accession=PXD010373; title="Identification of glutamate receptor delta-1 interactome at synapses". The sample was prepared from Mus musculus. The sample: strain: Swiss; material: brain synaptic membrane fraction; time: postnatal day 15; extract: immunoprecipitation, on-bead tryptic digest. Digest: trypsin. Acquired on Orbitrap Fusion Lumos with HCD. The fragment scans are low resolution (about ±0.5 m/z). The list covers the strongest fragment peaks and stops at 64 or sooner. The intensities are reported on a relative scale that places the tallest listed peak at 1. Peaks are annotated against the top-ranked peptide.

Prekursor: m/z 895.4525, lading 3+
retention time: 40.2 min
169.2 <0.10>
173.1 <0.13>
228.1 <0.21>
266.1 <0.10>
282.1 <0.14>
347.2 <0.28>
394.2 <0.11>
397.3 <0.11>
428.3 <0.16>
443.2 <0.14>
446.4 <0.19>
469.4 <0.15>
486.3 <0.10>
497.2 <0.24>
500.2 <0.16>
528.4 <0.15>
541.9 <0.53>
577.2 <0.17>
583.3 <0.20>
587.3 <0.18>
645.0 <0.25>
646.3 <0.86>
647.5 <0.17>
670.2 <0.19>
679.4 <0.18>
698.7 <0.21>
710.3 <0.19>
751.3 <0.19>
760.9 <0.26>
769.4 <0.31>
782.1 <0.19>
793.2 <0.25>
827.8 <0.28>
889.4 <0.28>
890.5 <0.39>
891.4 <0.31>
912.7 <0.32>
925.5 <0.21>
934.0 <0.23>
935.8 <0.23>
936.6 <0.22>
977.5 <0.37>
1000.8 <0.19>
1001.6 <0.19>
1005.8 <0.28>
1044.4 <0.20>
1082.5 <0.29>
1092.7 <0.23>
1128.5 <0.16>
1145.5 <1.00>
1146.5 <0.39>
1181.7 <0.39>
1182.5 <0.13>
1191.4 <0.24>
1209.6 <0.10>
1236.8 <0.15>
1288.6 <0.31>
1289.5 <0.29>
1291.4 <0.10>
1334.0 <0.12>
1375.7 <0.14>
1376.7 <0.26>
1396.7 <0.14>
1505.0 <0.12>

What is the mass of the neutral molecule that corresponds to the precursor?
2683.336 Da, where the mass equals 3 times (m/z − 1.00728).

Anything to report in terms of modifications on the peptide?
None to report.

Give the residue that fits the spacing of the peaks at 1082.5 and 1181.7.
The gap equals 99.2 and corresponds to valine (V), which has a residue mass of 99.1.

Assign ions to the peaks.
[(500.2, "y(4)"), (587.3, "y(5) +S"), (890.5, "y(8) +ATM"), (977.5, "y(9) +S"), (1288.6, "y(12) +PVD"), (645.0, "y(12)^2"), (1375.7, "y(13) +S"), (1044.4, "y(19)^2"), (1082.5, "b(9)"), (541.9, "b(9)^2"), (1181.7, "b(10) +V"), (1396.7, "b(12) +QS"), (1191.4, "b(22)^2"), (679.4, "y(13)-H2O^2"), (1182.5, "b(10) 13C"), (1289.5, "y(12) 13C")]

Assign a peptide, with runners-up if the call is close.
#1 AIQRQQTQQVQSPVDSATMSPVER: 99%

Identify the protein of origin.
RAS protein activator like 2 (Rasal2, E9PW37), residues 1082 to 1105.